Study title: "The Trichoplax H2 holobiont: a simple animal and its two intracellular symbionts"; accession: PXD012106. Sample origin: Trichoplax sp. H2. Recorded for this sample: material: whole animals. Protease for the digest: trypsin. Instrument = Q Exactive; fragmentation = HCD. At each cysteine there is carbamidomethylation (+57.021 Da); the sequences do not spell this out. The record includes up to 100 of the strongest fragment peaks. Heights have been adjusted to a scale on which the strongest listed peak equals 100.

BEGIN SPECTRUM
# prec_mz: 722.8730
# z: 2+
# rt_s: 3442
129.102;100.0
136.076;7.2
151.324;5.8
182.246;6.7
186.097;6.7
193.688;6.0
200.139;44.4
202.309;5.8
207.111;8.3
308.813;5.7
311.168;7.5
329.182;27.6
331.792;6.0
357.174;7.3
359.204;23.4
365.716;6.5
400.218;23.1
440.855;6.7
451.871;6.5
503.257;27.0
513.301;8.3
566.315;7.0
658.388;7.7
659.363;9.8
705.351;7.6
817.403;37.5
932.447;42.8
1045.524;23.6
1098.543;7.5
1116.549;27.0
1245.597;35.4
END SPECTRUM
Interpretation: AKEAIDNSIGSPSR (prob. 0.99)
Modifications: none | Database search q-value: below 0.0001 | Source protein: Outer dynein arm-docking complex subunit 4 (TRIADDRAFT_30804, B3S849) | Location: 131-144 | Measured neutral mass: 1443.731 Da | Stretches of unproven order: A1-K2, N7-I9, G10-S11, P12-R14
Assignments: y3 359.204, y5 503.257, y8 817.403, y9 932.447, y10 1045.524, y11 1116.549, y12 1245.597, b2 200.139, b3 329.182, b4 400.218, b5 513.301, y11-H2O 1098.543, b3-H2O 311.168